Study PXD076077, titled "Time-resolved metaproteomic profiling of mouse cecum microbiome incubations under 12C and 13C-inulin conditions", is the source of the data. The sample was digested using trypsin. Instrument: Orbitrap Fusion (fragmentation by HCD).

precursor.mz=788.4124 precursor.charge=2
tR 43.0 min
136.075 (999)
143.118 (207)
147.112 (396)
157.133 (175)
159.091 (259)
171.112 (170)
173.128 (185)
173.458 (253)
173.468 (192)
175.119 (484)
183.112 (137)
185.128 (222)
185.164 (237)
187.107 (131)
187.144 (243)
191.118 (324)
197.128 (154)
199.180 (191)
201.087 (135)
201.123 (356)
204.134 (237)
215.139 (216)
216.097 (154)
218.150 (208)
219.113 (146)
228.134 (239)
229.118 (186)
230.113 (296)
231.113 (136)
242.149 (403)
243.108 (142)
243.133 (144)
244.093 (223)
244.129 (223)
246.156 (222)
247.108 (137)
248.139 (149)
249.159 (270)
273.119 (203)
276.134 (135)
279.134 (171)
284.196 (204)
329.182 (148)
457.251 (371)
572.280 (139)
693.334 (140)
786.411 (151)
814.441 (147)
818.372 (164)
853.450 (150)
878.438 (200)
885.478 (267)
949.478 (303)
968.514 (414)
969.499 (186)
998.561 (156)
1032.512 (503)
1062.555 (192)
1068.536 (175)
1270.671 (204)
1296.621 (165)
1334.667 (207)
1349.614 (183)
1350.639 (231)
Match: LQSGQIASVALM[+15.9949]DAR 90%
Mods: oxidation on M12 | Precursor mass error: +1.0 ppm | Explained intensity: 20% | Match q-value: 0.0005
Assigned peaks:
175.119: y1
242.149: b2
246.156: y2
329.182: b3
814.441: y8-CH4SO
878.438: y8
885.478: y9-CH4SO
949.478: y9
998.561: y10-CH4SO
1062.555: y10
1270.671: y13-CH4SO
1334.667: y13